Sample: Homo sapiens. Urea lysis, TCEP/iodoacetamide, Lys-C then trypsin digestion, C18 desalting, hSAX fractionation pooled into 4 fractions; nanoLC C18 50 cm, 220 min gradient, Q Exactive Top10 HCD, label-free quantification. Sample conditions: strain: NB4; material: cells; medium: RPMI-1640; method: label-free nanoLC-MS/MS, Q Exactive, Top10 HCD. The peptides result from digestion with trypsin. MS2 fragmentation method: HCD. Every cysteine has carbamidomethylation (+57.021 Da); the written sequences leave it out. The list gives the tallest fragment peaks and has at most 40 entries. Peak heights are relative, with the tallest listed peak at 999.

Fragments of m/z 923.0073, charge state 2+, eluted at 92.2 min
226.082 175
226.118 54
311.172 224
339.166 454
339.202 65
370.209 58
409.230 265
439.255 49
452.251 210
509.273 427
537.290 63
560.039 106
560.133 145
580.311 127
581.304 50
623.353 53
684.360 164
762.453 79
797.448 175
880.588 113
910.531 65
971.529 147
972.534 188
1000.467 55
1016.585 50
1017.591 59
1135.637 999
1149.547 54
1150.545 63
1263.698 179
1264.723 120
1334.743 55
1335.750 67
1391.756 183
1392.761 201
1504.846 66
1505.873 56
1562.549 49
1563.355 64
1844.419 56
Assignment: [Acetyl]-QGILGAQPQLIFQPHR
Reliability: near certain, 99%
Other contenders: none found
Modified residues: acetylation on the N-terminus | Molecular formula: C84H133N25O22 | Cleavages seen: 10 of 15 | Source protein: Cell cycle and apoptosis regulator protein 2 (CCAR2, Q8N163) | Location: 139-154 | Organism: Homo sapiens | Order not fixed by the main ion series: Q1-I3, P8-Q9, P14-R16
Annotation: 339.202 -> int. PQL, 370.209 -> int. LGAQ, 409.230 -> y3, 537.290 -> y4, 684.360 -> y5, 797.448 -> y6, 910.531 -> y7, 1135.637 -> y9, 1263.698 -> y10, 1334.743 -> y11, 1335.750 -> y11 isotope, 1391.756 -> y12, 1392.761 -> y12 isotope, 1504.846 -> y13